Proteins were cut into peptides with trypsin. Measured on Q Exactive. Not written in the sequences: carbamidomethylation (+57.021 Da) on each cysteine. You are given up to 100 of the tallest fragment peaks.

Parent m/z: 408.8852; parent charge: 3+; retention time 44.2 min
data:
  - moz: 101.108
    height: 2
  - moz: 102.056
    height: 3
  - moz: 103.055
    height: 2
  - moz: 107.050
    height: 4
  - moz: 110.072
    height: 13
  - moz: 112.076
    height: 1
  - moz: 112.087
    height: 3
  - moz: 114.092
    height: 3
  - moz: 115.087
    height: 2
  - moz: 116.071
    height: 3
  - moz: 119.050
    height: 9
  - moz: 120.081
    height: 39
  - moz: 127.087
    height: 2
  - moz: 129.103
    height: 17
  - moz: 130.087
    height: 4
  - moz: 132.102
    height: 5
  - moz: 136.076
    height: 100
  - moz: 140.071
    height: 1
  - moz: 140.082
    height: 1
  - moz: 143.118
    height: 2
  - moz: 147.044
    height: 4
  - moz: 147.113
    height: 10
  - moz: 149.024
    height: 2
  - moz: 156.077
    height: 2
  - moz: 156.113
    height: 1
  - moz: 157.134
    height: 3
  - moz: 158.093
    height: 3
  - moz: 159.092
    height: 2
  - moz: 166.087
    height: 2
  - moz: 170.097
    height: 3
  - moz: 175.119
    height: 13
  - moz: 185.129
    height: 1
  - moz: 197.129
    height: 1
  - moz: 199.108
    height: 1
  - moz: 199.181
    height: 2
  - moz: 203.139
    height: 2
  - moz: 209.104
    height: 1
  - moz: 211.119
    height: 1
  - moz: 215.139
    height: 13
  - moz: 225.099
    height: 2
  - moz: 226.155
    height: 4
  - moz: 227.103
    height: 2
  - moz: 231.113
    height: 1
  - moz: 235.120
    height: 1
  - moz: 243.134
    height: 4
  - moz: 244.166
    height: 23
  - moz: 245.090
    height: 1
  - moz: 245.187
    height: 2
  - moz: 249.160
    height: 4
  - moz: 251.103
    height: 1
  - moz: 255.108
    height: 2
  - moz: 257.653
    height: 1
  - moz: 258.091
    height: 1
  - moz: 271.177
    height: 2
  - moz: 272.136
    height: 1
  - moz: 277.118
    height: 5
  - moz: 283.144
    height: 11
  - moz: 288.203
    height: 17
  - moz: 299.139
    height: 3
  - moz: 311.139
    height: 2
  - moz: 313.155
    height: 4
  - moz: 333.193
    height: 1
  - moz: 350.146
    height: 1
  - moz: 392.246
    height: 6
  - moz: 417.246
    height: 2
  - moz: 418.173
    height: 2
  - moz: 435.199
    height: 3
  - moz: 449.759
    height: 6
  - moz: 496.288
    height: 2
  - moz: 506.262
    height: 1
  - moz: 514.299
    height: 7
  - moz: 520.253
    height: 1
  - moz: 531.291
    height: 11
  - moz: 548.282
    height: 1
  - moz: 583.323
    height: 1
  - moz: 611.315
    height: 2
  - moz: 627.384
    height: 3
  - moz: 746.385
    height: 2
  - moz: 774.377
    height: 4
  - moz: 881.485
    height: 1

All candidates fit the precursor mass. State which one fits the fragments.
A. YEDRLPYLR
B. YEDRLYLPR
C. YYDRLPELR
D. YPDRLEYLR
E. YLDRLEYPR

The answer is C. Totals of matched b and y ions: 4 for A, 2 for B, 9 for C, 4 for D and 3 for E.

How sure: 98%
Peak labels: 102.056 E immonium, 112.087 R-NH3 immonium, 136.076 Y immonium, 158.093 y1-NH3, 175.119 y1, 199.108 internal-PE-CO, 215.139 internal-EL-CO, 227.103 internal-PE, 243.134 internal-EL, 257.653 y4^2, 271.177 y2-NH3, 272.136 internal-DR, 288.203 y2, 299.139 a2, 392.246 y6^2, 417.246 y3, 435.199 internal-YDR, 449.759 y7^2, 496.288 y4-H2O, 514.299 y4, 531.291 y8^2, 548.282 internal-YDRL, 627.384 y5, 881.485 y7-NH3